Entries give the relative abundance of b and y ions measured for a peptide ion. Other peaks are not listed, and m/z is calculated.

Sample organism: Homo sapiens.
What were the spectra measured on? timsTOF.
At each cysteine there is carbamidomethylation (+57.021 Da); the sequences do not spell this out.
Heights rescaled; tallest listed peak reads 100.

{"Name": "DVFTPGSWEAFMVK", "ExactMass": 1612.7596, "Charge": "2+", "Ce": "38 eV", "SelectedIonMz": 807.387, "data": {"246.181": [17, "y2"], "362.171": [27, "b3"], "377.222": [14, "y3"], "463.219": [41, "b4"], "524.290": [24, "y4"], "560.271": [10, "b5"], "595.327": [7, "y5"], "724.370": [13, "y6"], "890.404": [24, "b8"], "910.449": [11, "y7"], "997.481": [15, "y8"], "1019.447": [14, "b9"], "1054.503": [12, "y9"], "1090.484": [12, "b10"], "1151.555": [100, "y10"], "1237.552": [9, "b11"], "1252.603": [13, "y11"], "1399.672": [15, "y12"], "1467.661": [13, "b13"]}}

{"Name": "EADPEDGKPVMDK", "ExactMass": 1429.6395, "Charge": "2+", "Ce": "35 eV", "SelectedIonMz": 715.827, "data": {"262.140": [100, "y2"], "316.114": [65, "b3"], "393.180": [51, "y3"], "542.209": [59, "b5"], "589.301": [82, "y5"], "657.236": [38, "b6"], "714.258": [52, "b7"], "717.396": [38, "y6"], "774.418": [93, "y7"], "842.353": [27, "b8"], "889.445": [35, "y8"], "1018.487": [30, "y9"], "1038.474": [56, "b10"], "1115.540": [57, "y10"], "1169.514": [20, "b11"], "1230.567": [24, "y11"], "1284.541": [61, "b12"]}}

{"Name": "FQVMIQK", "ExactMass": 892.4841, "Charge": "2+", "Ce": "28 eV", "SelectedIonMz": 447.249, "data": {"275.171": [79, "y2"], "276.134": [58, "b2"], "388.255": [100, "y3"], "519.296": [53, "y4"], "618.364": [91, "y5"], "746.423": [25, "y6"]}}

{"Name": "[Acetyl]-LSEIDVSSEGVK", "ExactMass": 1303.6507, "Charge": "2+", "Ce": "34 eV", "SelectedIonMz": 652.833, "data": {"246.181": [19, "y2"], "303.203": [15, "y3"], "372.177": [12, "b3"], "432.245": [48, "y4"], "485.261": [48, "b4"], "519.277": [43, "y5"], "600.288": [24, "b5"], "606.309": [100, "y6"], "705.378": [34, "y7"], "820.405": [88, "y8"], "933.489": [53, "y9"], "1062.531": [41, "y10"], "1149.563": [59, "y11"], "1158.552": [32, "b11"]}}

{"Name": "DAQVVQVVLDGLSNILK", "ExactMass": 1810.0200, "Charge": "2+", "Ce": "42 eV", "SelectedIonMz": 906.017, "data": {"187.071": [51, "b2"], "260.197": [50, "y2"], "315.130": [91, "b3"], "373.281": [20, "y3"], "414.198": [77, "b4"], "487.324": [18, "y4"], "513.267": [76, "b5"], "574.356": [76, "y5"], "641.325": [47, "b6"], "687.440": [29, "y6"], "740.394": [30, "b7"], "744.461": [72, "y7"], "839.462": [65, "b8"], "859.488": [81, "y8"], "952.546": [16, "b9"], "972.572": [27, "y9"], "1067.573": [59, "b10"], "1071.641": [74, "y10"], "1124.595": [27, "b11"], "1170.709": [100, "y11"], "1298.768": [47, "y12"], "1397.836": [31, "y13"]}}

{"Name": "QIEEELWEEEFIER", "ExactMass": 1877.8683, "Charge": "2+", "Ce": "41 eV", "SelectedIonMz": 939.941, "data": {"242.150": [81, "b2"], "304.162": [80, "y2"], "371.193": [54, "b3"], "417.246": [100, "y3"], "500.235": [52, "b4"], "564.314": [76, "y4"], "629.278": [66, "b5"], "693.357": [75, "y5"], "742.362": [64, "b6"], "822.399": [56, "y6"], "928.441": [37, "b7"], "951.442": [60, "y7"], "1057.484": [53, "b8"], "1137.521": [60, "y8"], "1186.526": [46, "b9"], "1250.605": [29, "y9"], "1315.569": [31, "b10"], "1379.648": [45, "y10"], "1462.637": [59, "b11"], "1508.690": [39, "y11"], "1637.733": [41, "y12"]}}

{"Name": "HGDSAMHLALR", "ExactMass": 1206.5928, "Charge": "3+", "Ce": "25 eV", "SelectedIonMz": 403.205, "data": {"305.195": [77, "y5 2+"], "310.115": [44, "b3"], "359.240": [51, "y3"], "368.645": [100, "b7 2+"], "370.715": [65, "y6 2+"], "460.706": [71, "b9 2+"], "468.184": [22, "b5"], "472.324": [75, "y4"], "599.224": [51, "b6"], "609.383": [52, "y5"], "736.283": [54, "b7"], "740.424": [30, "y6"]}}

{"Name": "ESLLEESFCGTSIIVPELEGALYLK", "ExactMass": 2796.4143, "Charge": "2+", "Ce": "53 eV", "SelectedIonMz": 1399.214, "data": {"423.260": [83, "y3"], "664.403": [69, "y6"], "793.445": [54, "y7"], "935.436": [78, "b8"], "1132.625": [100, "y10"], "1231.693": [69, "y11"], "1566.736": [66, "b14"], "1665.804": [31, "b15"]}}

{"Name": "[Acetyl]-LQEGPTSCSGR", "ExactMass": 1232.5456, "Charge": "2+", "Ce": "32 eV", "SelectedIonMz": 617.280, "data": {"284.160": [59, "b2"], "470.225": [42, "b4"], "479.203": [81, "y4"], "566.235": [87, "y5"], "667.283": [72, "y6"], "764.336": [100, "y7"], "821.357": [78, "y8"], "950.400": [88, "y9"], "1078.458": [66, "y10"]}}